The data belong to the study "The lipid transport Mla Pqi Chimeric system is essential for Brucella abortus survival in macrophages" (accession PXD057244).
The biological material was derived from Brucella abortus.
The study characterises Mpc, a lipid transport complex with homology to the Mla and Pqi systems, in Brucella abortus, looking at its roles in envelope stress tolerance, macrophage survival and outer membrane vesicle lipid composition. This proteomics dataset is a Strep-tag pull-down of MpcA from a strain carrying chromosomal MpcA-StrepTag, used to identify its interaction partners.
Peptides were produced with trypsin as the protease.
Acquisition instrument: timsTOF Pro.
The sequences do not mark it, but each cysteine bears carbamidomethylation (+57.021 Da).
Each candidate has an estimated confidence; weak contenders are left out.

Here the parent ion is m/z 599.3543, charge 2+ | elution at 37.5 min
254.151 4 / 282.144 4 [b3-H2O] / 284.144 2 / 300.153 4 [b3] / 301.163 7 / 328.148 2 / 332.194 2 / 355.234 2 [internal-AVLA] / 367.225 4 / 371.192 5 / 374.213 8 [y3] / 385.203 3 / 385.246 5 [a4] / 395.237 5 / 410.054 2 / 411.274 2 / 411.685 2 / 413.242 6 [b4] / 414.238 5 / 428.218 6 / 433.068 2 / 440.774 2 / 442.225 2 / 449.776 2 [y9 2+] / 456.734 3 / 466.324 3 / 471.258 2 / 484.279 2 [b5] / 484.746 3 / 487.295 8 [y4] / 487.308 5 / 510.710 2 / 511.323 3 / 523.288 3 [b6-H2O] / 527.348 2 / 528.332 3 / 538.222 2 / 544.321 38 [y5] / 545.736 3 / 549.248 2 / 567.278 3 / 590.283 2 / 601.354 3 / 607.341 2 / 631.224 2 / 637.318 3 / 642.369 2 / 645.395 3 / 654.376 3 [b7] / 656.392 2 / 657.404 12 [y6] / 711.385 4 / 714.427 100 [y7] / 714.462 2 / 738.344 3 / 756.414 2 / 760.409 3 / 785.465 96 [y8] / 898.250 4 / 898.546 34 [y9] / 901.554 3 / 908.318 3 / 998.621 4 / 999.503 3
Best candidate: EAVLAGLGIAQR [firm]
Modifications: none
Precursor error: +5.3 ppm
Intensity explained: 70%
Bond coverage: 7 of 11
Taxon: Brucella abortus
Measured neutral mass: 1196.694 Da
Order not fixed by the main ion series: E1-V3, A10-R12